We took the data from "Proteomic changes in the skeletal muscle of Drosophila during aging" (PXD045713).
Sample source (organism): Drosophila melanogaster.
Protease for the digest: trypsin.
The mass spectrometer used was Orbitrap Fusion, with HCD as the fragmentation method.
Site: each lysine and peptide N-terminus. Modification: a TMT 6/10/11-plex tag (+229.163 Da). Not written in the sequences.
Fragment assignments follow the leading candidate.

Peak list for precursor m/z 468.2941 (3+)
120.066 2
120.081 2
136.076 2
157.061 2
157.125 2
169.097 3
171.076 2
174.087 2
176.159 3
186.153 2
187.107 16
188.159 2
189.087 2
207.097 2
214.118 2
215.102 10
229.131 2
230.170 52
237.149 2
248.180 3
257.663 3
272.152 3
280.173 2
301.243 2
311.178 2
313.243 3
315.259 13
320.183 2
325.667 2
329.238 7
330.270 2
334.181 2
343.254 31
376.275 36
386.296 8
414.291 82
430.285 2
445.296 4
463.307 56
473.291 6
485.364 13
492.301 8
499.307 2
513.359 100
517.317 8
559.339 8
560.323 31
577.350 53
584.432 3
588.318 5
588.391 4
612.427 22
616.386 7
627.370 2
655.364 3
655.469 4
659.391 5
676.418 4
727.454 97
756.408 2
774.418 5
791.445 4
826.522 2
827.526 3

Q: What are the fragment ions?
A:
y_1 +K	376.275
y_2 +S	463.307
y_3 +N	577.350
y_4 +V	676.418
y_5 +D	791.445
b_1 +L	343.254
b_2 +A	414.291
b_3 +V	513.359
b_4 +V	612.427
b_5 +D	727.454
b_6 +V	826.522
y_2-H2O	445.296
y_3-H2O	559.339
y_3-NH3	560.323
y_3-H2O²⁺	280.173
y_4-NH3	659.391
y_5-NH3	774.418
a_1	315.259
a_2	386.296
a_3	485.364
a_4	584.432
VD-CO internal	187.107
VN internal	214.118
VD internal	215.102
tag ion	230.170

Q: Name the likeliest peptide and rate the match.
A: LAVVDVNSK (0.99)

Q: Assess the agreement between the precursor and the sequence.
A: The calculated m/z comes out at 468.2938, for an error of +0.5 ppm.

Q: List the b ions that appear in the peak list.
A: b1, b2, b3, b4, b5 and b6.

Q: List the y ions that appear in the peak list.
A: y1, y2, y3, y4 and y5.

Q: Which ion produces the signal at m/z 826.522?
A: m/z 826.522 is identified as b_6, representing the first 6 residues (LAVVDV), charge 1+.